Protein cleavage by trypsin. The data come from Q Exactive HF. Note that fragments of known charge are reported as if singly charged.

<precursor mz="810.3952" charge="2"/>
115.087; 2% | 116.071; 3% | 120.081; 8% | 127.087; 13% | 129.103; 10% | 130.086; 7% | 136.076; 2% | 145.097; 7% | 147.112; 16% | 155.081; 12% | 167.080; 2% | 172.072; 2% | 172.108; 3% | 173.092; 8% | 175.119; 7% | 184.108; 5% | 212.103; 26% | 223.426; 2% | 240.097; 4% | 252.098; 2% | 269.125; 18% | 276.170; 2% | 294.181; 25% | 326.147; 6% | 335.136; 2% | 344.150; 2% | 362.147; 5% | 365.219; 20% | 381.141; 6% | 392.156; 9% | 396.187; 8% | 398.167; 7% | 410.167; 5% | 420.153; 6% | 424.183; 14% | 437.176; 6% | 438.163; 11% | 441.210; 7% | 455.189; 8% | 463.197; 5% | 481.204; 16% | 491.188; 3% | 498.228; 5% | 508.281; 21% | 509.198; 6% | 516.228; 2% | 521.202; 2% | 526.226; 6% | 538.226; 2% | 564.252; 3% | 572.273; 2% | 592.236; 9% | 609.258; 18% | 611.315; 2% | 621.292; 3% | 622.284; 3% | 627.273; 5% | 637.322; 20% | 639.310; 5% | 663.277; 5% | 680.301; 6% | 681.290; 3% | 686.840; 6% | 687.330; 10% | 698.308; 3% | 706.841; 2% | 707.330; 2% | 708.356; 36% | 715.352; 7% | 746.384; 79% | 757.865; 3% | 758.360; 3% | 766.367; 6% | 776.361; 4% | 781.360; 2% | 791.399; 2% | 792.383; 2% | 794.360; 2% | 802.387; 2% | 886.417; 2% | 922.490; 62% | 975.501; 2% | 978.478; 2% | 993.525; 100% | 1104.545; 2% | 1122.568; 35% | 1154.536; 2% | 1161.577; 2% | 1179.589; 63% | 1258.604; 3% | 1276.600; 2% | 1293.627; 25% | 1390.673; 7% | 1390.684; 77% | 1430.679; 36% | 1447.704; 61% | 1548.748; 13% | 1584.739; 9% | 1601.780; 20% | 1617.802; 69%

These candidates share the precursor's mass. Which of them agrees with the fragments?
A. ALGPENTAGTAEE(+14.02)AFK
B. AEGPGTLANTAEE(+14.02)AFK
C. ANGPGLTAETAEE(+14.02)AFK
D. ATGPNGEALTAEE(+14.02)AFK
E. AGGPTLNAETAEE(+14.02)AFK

D fits best. b and y ions matched: 7 for A, 7 for B, 8 for C, 19 for D and 9 for E.

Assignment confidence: 90%
Fragment annotation: {"imm F": 120.081, "y(1)-H2O": 129.103, "y(1)-NH3": 130.086, "a(2)": 145.097, "y(1)": 147.112, "b(2)-H2O": 155.081, "NG internal": 172.072, "b(2)": 173.092, "b(3)-H2O": 212.103, "GPN internal": 269.125, "y(2)-H2O": 276.170, "y(2)": 294.181, "GPNG internal": 326.147, "y(3)": 365.219, "PNGE internal": 398.167, "b(5)-NH3": 424.183, "b(5)": 441.210, "b(6)-NH3": 481.204, "b(6)": 498.228, "y(4)": 508.281, "b(7)-H2O": 609.258, "b(7)": 627.273, "y(5)": 637.322, "b(8)-H2O": 680.301, "b(8)-NH3": 681.290, "y(13)-H2O²⁺": 686.840, "y(13)-NH3²⁺": 687.330, "b(8)": 698.308, "y(6)": 708.356, "y(14)-H2O²⁺": 715.352, "y(15)-NH3²⁺": 766.367, "y(7)-H2O": 791.399, "y(7)-NH3": 792.383, "b(9)-NH3": 794.360, "y(8)": 922.490, "y(9)": 993.525, "y(10)-H2O": 1104.545, "y(10)": 1122.568, "y(11)-H2O": 1161.577, "y(11)": 1179.589, "y(12)-NH3": 1276.600, "y(12)": 1293.627, "y(13)": 1390.684, "y(14)-NH3": 1430.679, "y(14)": 1447.704, "y(15)": 1548.748}